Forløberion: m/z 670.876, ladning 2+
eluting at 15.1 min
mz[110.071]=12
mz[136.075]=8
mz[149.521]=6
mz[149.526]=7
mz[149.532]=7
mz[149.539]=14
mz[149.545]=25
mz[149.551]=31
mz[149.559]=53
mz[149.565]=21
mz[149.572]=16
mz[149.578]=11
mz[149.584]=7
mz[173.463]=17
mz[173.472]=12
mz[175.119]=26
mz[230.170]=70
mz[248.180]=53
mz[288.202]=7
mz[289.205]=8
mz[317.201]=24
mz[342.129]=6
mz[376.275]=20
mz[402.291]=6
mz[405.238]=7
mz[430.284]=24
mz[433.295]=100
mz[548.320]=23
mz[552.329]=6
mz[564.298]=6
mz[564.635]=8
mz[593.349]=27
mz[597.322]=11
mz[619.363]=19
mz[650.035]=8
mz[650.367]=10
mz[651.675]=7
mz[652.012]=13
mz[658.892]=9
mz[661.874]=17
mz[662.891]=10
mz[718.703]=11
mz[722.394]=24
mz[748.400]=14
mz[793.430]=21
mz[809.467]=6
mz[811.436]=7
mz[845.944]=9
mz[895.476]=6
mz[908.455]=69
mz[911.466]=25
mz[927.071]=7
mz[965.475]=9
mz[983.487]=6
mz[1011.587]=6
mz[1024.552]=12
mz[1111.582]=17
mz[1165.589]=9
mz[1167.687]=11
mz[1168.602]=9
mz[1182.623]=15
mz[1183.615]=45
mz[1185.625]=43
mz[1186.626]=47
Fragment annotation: 376.275: y1, 433.295: y2, 548.320: y3, 619.363: y4, 748.400: y5, 911.466: y6, 1024.552: y7, 317.201: b1, 430.284: b2, 593.349: b3, 722.394: b4, 793.430: b5, 908.455: b6, 965.475: b7, 289.205: a1, 402.291: a2, 661.874: precursor-H2O 2+, 136.075: immonium Y, 230.170: cleaved tag
Candidates, best first:
  [TMT6plex]-SIYEADGK[TMT6plex] (confidence 0.99)
Calculated monoisotopic mass: 1339.7389 Da | Bond coverage: 7 of 7 | From protein: ATP citrate synthase (CTHT_0015970, G0S248) | Protein's organism: Chaetomium thermophilum | Neutral mass: 1339.737 Da

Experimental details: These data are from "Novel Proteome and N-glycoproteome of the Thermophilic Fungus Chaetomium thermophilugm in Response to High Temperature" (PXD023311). The sample under study is from Thermochaetoides thermophila. Conditions of this sample: strain: CGMCC 3.17990; material: mycelium; medium: CCM medium; time: 3 days growth; temperature: 30, 50 and 55 °C mixed in one TMT set; fraction: 10. Digestion was done with trypsin. The instrument in this experiment was Q Exactive Plus; ions were fragmented by HCD.